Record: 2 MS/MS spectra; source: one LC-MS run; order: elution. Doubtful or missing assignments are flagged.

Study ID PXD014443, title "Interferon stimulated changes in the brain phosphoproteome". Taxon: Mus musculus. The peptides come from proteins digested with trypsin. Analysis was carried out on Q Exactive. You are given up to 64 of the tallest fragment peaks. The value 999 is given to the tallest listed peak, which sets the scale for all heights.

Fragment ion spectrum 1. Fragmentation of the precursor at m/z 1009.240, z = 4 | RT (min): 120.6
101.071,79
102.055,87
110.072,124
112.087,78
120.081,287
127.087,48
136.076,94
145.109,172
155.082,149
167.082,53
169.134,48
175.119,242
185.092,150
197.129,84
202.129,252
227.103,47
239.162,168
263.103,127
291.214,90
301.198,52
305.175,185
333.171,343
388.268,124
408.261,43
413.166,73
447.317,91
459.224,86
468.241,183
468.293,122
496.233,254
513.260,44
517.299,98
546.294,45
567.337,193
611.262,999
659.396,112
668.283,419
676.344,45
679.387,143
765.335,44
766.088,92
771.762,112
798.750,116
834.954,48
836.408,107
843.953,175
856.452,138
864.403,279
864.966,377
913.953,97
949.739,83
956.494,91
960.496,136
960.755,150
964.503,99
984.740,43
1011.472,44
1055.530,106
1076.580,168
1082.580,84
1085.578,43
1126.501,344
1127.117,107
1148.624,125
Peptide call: [+144.1021]-GMYDGPVFDLTTTPK[+144.1021]GGT[+79.9663]PAGSTRGS[+79.9663]PTRPNPPVR with an M+1 precursor
Assignment confidence: 50%
Lower-ranked matches: [+144.1021]-GMYDGPVFDLTTTPK[+144.1021]GGT[+79.9663]PAGS[+79.9663]TRGSPTRPNPPVR with an M+1 precursor (prob. 10%); [+144.1021]-GMYDGPVFDLTTT[+79.9663]PK[+144.1021]GGTPAGSTRGS[+79.9663]PTRPNPPVR with an M+1 precursor (prob. 10%); [+144.1021]-GMYDGPVFDLTTTPK[+144.1021]GGT[+79.9663]PAGST[+79.9663]RGSPTRPNPPVR with an M+1 precursor (prob. 5%)
Same sequence; the site is what is uncertain.
Assigned peaks (best match):
* 175.119 = y1 +R
* 468.293 = y4 +PPV
* 679.387 = y6 +PN
* 517.299 = y9^2 +PTR
* 913.953 = y17^2
* 202.129 = b1 +[+144.1021]-G
* 333.171 = b2 +M
* 496.233 = b3 +Y
* 611.262 = b4 +D
* 668.283 = b5 +G
* 765.335 = b6 +P
* 864.403 = b7 +V
* 1011.472 = b8 +F
* 1126.501 = b9 +D
* 956.494 = b15^2
* 864.966 = y17-H3PO4^2
* 305.175 = a2
* 468.241 = a3
* 836.408 = a7
* 127.087 = int(GP-CO)
* 155.082 = int(GP)
* 169.134 = int(PV-CO)
* 197.129 = int(PV)
* 263.103 = int(FD)
* 459.224 = int(PVFD)
* 112.087 = Imm-R-NH3
* 120.081 = Imm-F
* 136.076 = Imm-Y
* 145.109 = cleaved tag

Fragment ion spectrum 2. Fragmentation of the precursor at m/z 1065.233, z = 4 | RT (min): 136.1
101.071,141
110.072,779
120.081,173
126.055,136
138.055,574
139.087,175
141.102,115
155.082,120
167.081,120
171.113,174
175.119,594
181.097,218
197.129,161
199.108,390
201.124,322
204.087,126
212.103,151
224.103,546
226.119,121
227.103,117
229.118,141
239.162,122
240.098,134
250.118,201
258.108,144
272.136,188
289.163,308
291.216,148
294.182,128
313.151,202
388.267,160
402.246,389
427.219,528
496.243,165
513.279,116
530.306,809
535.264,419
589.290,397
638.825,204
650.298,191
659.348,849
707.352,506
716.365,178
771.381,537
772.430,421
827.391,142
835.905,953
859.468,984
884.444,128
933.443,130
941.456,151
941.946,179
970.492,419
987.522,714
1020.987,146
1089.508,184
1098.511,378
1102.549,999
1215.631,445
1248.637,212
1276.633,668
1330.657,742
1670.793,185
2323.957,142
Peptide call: [+144.1021]-FQDDRVTNGVHQEPNTGSS[+79.9663]PGS[+79.9663]PTLDIDQSIEQLNR with an M+2 precursor
Assignment confidence: 60%
Lower-ranked matches: [+144.1021]-FQDDRVTNGVHQEPNTGSS[+79.9663]PGSPT[+79.9663]LDIDQSIEQLNR with an M+2 precursor (prob. 15%); [+144.1021]-FQDDRVTNGVHQEPNTGS[+79.9663]SPGS[+79.9663]PTLDIDQSIEQLNR with an M+2 precursor (prob. 10%)
Same sequence; the site is what is uncertain.
Assigned peaks (best match):
* 175.119 = y1 +R
* 289.163 = y2 +N
* 402.246 = y3 +L
* 530.306 = y4 +Q
* 659.348 = y5 +E
* 772.430 = y6 +I
* 859.468 = y7 +S
* 987.522 = y8 +Q
* 1102.549 = y9 +D
* 1215.631 = y10 +I
* 1330.657 = y11 +D
* 933.443 = y16^2
* 535.264 = b3 +[+144.1021]-FQD
* 650.298 = b4 +D
* 589.290 = b9^2
* 1276.633 = b10 +V
* 638.825 = b10^2
* 707.352 = b11^2 +H
* 771.381 = b12^2 +Q
* 1670.793 = b13 +E
* 835.905 = b13^2
* 941.456 = b15^2 +PN
* 272.136 = y2-NH3
* 513.279 = y4-NH3
* 970.492 = y8-NH3
* 827.391 = b13-NH3^2
* 1098.511 = b19-H3PO4^2
* 155.082 = int(PG)
* 171.113 = int(PT-CO)
* 181.097 = int(PT-H2O)
* 199.108 = int(PT)
* 201.124 = int(VT)
* 212.103 = int(PN)
* 227.103 = int(EP)
* 229.118 = int(LD)
* 240.098 = int(QE-H2O)
* 258.108 = int(QE)
* 313.151 = int(PNT)
* 427.219 = int(PTLD)
* 101.071 = Imm-Q
* 110.072 = Imm-H
* 120.081 = Imm-F